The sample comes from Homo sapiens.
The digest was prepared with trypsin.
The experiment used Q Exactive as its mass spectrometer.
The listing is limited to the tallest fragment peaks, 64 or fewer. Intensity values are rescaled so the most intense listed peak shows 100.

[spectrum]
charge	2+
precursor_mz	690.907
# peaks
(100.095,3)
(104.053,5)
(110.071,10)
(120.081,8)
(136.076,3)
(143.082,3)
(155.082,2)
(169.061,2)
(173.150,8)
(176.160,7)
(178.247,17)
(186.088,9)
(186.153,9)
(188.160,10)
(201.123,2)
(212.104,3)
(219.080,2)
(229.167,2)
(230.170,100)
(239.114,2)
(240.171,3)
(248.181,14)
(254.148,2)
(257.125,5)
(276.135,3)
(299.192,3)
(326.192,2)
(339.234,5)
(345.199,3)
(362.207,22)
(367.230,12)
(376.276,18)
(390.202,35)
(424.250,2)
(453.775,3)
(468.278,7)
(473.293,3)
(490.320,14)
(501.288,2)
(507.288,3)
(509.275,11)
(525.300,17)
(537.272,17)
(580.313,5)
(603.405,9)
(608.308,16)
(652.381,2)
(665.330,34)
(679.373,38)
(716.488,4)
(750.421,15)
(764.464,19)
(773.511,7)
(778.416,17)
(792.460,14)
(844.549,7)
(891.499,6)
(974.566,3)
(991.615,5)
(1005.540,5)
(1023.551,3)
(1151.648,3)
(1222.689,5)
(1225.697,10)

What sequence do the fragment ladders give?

Neutral mass 1379.799 Da (precursor m/z 690.907, 2+).

Beginning at water plus a proton (19.018), read the y ions from the C-terminus:
y1 376.276: +357.258 = K(+229.16)
y2 490.320: +114.044 = N
y3 603.405: +113.085 = L/I
y4 716.488: +113.083 = L/I
y5 773.511: +57.023 = G
y6 844.549: +71.038 = A
y7 991.615: +147.066 = F
MH+ minus the last y ion: 389.19 = C(+57.02) with the terminal +229.16

b ions read from the N-terminal end; the starting point is a proton (1.007):
b1 390.202: +389.195 = C(+57.02) with the terminal +229.16
b2 537.272: +147.070 = F
b3 608.308: +71.036 = A
b4 665.330: +57.022 = G
b5 778.416: +113.086 = L/I
b6 891.499: +113.083 = L/I
b7 1005.540: +114.041 = N
End of the b ladder to MH+ - H2O: 357.26 = K(+229.16)

The matched sequence, [TMT6plex]-C[Carbamidomethyl]FAGLLNK[TMT6plex], has a theoretical mass of 1379.800 Da. The masses do not tell L from I, so that choice is not read from the ladders.

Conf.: 99%
Assignments:
| m/z | ion |
|---|---|
| 376.276 | y1+ +K[TMT6plex] |
| 490.320 | y2+ +N |
| 603.405 | y3+ +L |
| 716.488 | y4+ +L |
| 773.511 | y5+ +G |
| 844.549 | y6+ +A |
| 991.615 | y7+ +F |
| 390.202 | b1+ +[TMT6plex]-C[Carbamidomethyl] |
| 537.272 | b2+ +F |
| 608.308 | b3+ +A |
| 665.330 | b4+ +G |
| 778.416 | b5+ +L |
| 891.499 | b6+ +L |
| 1005.540 | b7+ +N |
| 473.293 | y2-NH3+ |
| 362.207 | a1+ |
| 509.275 | a2+ |
| 580.313 | a3+ |
| 750.421 | a5+ |
| 276.135 | int(FAG) |
| 120.081 | imm. F |
| 230.170 | tag ion |